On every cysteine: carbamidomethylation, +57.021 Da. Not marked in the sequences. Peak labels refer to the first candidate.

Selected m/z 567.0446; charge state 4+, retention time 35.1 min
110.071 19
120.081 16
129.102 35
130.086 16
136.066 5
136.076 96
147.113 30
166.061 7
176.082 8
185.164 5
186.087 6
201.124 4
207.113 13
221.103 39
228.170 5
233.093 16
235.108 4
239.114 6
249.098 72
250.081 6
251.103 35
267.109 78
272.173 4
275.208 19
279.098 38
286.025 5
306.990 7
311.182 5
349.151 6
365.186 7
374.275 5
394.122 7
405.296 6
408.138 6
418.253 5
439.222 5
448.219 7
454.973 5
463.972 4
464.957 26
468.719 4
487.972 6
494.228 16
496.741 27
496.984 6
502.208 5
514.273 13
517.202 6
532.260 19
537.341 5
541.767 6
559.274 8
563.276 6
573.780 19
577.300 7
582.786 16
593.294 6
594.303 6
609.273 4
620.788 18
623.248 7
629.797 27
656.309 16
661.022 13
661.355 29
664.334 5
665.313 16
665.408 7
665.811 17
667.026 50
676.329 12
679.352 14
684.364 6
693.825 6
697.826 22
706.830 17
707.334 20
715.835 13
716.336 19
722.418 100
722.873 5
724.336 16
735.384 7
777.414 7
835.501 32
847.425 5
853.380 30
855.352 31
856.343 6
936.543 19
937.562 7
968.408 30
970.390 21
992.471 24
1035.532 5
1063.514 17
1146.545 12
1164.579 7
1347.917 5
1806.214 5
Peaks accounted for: 147.113 -> y1; 275.208 -> y2; 374.275 -> y3; 537.341 -> y4; 722.418 -> y6; 835.501 -> y7; 418.253 -> y7^2; 936.543 -> y8; 667.026 -> y19^3; 267.109 -> b2; 629.797 -> b12^2; 665.313 -> b13^2; 715.835 -> b14^2; 664.334 -> b19^3; 129.102 -> y1-H2O; 130.086 -> y1-NH3; 249.098 -> b2-H2O; 559.274 -> b5-H2O; 563.276 -> b11-H2O^2; 620.788 -> b12-H2O^2; 656.309 -> b13-H2O^2; 706.830 -> b14-H2O^2; 239.114 -> a2; 186.087 -> internal-GQ; 228.170 -> internal-VK; 311.182 -> internal-PGR; 349.151 -> internal-GQY; 448.219 -> internal-GQYV; 110.071 -> Imm-H; 136.076 -> Imm-Y; 665.811 -> b13^2 M+1; 707.334 -> b14-H2O^2 M+1; 716.336 -> b14^2 M+1
Sequences that fit: {"EHPGRPPSSPTDATIGQYVKK": "very high, 99%"}
Monoisotopic mass: 2264.1549 Da
Explained intensity: 50%
Backbone bonds with an ion: 9 of 20
Protein match: KN motif and ankyrin repeat domain-containing protein 4 (KANK4, Q5T7N3)
Protein's organism: Homo sapiens
Precursor neutral mass: 2264.149 Da
Order taken from the database: E1-H2, P3-D12, G16-Q17

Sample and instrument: The sample was sourced from Homo sapiens. Digestion was done with trypsin. Fragmentation was carried out by HCD.